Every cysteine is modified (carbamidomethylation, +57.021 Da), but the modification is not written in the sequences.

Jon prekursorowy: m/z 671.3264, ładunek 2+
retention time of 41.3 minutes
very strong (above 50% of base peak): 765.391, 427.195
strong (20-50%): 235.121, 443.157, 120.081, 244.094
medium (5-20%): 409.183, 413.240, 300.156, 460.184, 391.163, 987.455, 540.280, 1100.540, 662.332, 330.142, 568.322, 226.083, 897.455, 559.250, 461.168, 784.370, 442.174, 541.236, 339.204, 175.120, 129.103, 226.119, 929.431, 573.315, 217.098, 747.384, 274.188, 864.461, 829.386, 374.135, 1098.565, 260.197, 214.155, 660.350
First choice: QDFSVPQLPHSS
Conf.: secure, 99%
Other candidates: -
Modifications: none | Chemical formula: C59H88N16O20 | Theoretical neutral mass: 1340.6361 Da | Error: +1.6 ppm | Matched intensity: 68% | Cleavages seen: 7 of 11 | Protein match: Melanocyte protein PMEL (PMEL, P40967) | Residues: 623-634 | Taxon: Homo sapiens | Observed mass: 1340.638 Da
Ion assignments: imm(F) 120.081, b2-H2O 226.083, PQ internal 226.119, PH internal 235.121, b2 244.094, y3 330.142, PQL internal 339.204, b3-NH3 374.135, b3 391.163, y4-H2O 409.183, y4 427.195, b4-H2O 460.184, b4-NH3 461.168, y5 540.280, b5-H2O 559.250, PQLPH internal 573.315, PQLPHS internal 660.350, y7-H2O 747.384, y7 765.391, b7-H2O 784.370, y8 864.461, b8-H2O 897.455, y10 1098.565

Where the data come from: Biological source: Homo sapiens. Fragmentation mode: HCD.